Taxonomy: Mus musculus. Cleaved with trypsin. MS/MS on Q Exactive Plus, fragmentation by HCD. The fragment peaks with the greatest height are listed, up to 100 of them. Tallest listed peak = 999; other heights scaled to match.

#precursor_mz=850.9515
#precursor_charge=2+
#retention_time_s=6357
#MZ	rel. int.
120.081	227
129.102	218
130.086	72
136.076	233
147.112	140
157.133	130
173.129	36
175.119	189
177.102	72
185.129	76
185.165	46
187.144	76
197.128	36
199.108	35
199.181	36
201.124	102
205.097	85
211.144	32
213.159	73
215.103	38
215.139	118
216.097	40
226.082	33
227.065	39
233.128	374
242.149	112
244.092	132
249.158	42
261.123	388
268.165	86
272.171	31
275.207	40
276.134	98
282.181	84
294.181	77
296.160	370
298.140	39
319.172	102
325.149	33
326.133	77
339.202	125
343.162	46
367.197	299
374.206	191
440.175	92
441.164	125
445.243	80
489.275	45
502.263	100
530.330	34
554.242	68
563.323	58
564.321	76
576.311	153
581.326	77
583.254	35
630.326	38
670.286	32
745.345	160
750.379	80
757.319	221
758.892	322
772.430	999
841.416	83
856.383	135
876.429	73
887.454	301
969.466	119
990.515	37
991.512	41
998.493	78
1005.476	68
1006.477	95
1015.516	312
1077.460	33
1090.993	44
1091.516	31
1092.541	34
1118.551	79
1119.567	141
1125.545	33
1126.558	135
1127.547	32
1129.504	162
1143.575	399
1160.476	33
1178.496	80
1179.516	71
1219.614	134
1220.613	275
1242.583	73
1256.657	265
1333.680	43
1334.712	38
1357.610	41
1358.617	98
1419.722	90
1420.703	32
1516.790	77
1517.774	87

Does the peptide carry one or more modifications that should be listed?
Nope.

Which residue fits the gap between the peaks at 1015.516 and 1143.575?
The two peaks differ by 128.059; this matches glutamine (Q), residue mass 128.059.

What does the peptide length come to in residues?
A total of 16 residues.

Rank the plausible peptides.
ALPYLQQDPVSGLSGR
Assignment confidence: near certain

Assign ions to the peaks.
{"772.430": "y_8", "1143.575": "y_11", "758.892": "y_14++", "1015.516": "y_10", "887.454": "y_9", "1256.657": "y_12", "136.076": "Y immonium", "374.206": "int(LPY)", "175.119": "y_1", "576.311": "y_6", "1126.558": "y_11-NH3", "157.133": "a_2", "319.172": "y_3", "502.263": "int(PYLQ)", "1419.722": "y_13", "282.181": "b_3", "445.243": "b_4", "750.379": "y_14-NH3++", "998.493": "y_10-NH3", "185.129": "b_2", "489.275": "y_5", "630.326": "int(PYLQQ)"}

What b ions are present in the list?
b2, b3 and b4.

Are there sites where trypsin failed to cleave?
Zero missed sites.

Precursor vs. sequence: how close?
The error is -0.5 ppm, given a calculated m/z of 850.9519.